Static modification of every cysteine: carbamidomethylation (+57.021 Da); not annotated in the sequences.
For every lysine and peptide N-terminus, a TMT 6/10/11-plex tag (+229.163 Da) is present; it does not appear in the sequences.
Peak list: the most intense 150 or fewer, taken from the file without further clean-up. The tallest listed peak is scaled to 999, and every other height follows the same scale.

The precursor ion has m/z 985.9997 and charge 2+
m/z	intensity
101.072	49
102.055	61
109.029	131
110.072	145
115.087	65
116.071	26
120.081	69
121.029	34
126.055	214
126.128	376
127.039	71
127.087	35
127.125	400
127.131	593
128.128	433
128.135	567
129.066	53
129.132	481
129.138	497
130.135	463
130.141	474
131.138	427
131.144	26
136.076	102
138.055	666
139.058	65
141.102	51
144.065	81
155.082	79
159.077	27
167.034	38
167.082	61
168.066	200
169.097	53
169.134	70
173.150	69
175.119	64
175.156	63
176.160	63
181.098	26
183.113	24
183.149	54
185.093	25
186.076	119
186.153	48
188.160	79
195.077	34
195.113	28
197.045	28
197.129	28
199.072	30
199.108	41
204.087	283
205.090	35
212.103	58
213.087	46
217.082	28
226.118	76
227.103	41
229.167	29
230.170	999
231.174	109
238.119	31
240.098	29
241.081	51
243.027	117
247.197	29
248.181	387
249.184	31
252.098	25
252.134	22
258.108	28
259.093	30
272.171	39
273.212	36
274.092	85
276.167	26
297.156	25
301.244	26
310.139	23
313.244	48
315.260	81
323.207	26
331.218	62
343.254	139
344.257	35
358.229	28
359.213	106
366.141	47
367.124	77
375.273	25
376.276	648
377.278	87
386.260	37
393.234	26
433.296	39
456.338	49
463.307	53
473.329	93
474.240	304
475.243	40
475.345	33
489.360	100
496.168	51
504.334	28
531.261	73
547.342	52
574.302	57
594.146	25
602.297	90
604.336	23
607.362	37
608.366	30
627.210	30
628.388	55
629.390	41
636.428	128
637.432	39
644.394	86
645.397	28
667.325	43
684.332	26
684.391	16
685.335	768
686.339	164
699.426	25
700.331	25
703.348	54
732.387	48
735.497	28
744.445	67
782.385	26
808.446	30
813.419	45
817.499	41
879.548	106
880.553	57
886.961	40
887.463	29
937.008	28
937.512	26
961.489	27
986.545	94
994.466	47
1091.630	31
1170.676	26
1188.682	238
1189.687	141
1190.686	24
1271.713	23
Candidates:
1) EDGAT(+79.97)PPDGSVFIK | 99%
Modified residues: phosphorylation on T5
Molecular formula: C79[13C]8H138N17[15N]2O30P
Calculated monoisotopic mass: 1969.9804 Da
Cleavages seen: 11 of 13
Protein: Tetratricopeptide repeat protein 33 (TTC33, Q6PID6)
Residues: 247-260
Order taken from the database: P7-D8, G9-S10
Explained peaks:
immonium E 102.055
immonium F 120.081
tag reporter 126.128
tag reporter 127.125
tag reporter 127.131
tag reporter 128.128
tag reporter 128.135
tag reporter 129.132
tag reporter 129.138
tag reporter 130.135
tag reporter 130.141
tag reporter 131.138
tag reporter 131.144
intact tag 230.170
intact tag isotope 231.174
int(PPD) 310.139
a1 331.218
b1 359.213
y1 376.276
y1 isotope 377.278
b2 474.240
b2 isotope 475.243
y2 489.360
b3 531.261
a4 574.302
b4 602.297
y3 636.428
y3 isotope 637.432
y4 735.497
b6-H3PO4 782.385
y6 879.548
y6 isotope 880.553
parent-H3PO4++ 937.008
parent-H3PO4++ isotope 937.512
b8-H3PO4 994.466
y8 1091.630
y9-H2O 1170.676
y9 1188.682
y9 isotope 1189.687
y9 2nd isotope 1190.686
y10-H3PO4 1271.713

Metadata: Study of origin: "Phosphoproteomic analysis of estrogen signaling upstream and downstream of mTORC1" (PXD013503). Organism: Homo sapiens. Sample details: strain: MCF-7; material: cells; mixed conditions: estrogen; estrogen plus rapamycin. Mass spectrometer used: Q Exactive.